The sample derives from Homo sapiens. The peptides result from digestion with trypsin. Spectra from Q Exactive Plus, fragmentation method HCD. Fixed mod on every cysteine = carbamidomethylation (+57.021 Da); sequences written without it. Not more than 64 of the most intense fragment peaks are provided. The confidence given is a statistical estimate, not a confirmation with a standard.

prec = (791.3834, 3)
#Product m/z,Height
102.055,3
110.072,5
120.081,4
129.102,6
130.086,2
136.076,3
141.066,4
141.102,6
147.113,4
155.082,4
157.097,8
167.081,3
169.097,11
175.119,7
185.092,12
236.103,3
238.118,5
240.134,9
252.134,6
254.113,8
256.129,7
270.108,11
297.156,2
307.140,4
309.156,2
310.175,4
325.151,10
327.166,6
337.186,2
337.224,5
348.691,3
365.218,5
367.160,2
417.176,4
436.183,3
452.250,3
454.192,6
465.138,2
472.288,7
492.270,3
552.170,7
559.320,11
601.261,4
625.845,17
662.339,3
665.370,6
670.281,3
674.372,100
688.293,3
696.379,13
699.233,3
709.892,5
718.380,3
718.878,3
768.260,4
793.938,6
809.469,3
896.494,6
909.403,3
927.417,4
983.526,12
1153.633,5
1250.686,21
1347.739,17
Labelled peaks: y1 = 175.119, y4 = 472.288, y5 = 559.320, y6 = 696.379, y6^2 = 348.691, y7 = 809.469, y8 = 896.494, y9 = 983.526, y9^2 = 492.270, y11 = 1153.633, y12 = 1250.686, y12^2 = 625.845, y13 = 1347.739, y13^2 = 674.372, y14^2 = 709.892, y16^2 = 793.938, b2 = 185.092, b5 = 552.170, b6 = 699.233, y13-18^2 = 665.370, b2-18 = 167.081, b3-98 = 254.113, b4-98 = 325.151, b5-98 = 454.192, b6-98 = 601.261, b7-98 = 688.293, b7-18 = 768.260, b10-98 = 927.417, a2 = 157.097, internal-PA-28 = 141.102, internal-PG = 155.082, internal-PA = 169.097, internal-SPA-18 = 238.118, internal-PAA = 240.134, internal-PPG = 252.134, internal-SPA = 256.129, internal-SPAA = 327.166, internal-PAAP = 337.186, internal-PPGI = 365.218, internal-PPGIS = 452.250, internal-PS(ph)AE = 465.138, Imm-E = 102.055, Imm-H = 110.072, Imm-F = 120.081
Proposed sequence: SPS(ph)AEFSPAAPPGISSIHSPSLR
Probability: 0.65
Could also be: S(ph)PSAEFSPAAPPGISSIHSPSLR 0.35
Positional isomers that this scan does not fully resolve.
Organism: Homo sapiens